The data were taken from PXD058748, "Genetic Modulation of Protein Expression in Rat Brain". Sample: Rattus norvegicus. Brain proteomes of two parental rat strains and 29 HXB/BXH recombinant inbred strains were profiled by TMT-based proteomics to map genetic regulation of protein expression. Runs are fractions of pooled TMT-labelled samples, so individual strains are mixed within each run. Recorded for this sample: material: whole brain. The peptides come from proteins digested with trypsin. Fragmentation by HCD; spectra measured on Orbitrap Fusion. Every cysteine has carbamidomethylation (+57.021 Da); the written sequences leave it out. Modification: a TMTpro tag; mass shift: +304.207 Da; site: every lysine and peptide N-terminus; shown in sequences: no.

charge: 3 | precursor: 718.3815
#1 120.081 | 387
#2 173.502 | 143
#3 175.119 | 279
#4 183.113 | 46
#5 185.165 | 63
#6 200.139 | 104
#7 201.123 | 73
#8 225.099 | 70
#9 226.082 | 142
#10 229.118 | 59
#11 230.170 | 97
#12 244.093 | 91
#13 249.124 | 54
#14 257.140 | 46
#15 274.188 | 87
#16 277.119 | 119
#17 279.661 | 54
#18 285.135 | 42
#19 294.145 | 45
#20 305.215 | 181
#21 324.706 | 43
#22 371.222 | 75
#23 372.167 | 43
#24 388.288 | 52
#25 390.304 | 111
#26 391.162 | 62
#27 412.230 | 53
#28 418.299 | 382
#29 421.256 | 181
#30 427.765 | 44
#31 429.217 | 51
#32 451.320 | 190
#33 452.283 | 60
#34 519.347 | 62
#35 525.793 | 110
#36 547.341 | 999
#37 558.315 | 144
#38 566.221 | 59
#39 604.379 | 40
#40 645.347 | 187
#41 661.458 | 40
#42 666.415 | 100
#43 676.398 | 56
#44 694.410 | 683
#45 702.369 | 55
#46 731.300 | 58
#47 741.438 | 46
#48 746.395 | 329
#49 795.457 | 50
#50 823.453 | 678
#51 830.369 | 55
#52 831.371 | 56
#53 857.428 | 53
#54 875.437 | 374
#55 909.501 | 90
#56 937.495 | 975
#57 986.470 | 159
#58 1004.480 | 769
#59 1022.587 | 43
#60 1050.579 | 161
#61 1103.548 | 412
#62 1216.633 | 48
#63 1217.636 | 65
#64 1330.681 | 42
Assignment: LEFENLVEETSHFVR
Assignment confidence: 0.99
PTMs: only the fixed ones | Chemical formula: C91[13C]7H150N22[15N]2O30 | Calculated monoisotopic mass: 2152.1125 Da | Precursor mass error: +4.7 ppm | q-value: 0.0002 | Protein's organism: Rattus norvegicus | Precursor neutral mass: 2152.123 Da | Residues whose order the peaks leave open: none
Ion assignments: 120.08 is imm. F, 175.12 is y1, 201.12 is internal VE-CO, 225.10 is internal SH, 226.08 is internal EN-H2O, 229.12 is internal VE, 244.09 is internal EN, 249.12 is internal EF-CO, 257.14 is internal HF-CO, 274.19 is y2, 277.12 is internal EF, 279.66 is y4 2+, 285.14 is internal HF, 305.22 is intact tag, 372.17 is internal SHF, 390.30 is a1, 391.16 is internal FEN, 418.30 is b1, 421.26 is y3, 429.22 is y7-H2O 2+, 519.35 is a2, 547.34 is b2, 558.32 is y4, 645.35 is y5, 666.42 is a3, 676.40 is b3-H2O, 694.41 is b3, 746.40 is y6, 795.46 is a4, 823.45 is b4, 857.43 is y7-H2O, 875.44 is y7, 909.50 is a5, 937.50 is b5, 986.47 is y8-H2O, 1004.48 is y8, 1022.59 is a6, 1050.58 is b6, 1103.55 is y9, 1216.63 is y10, 1217.64 is y10 13C, 1330.68 is y11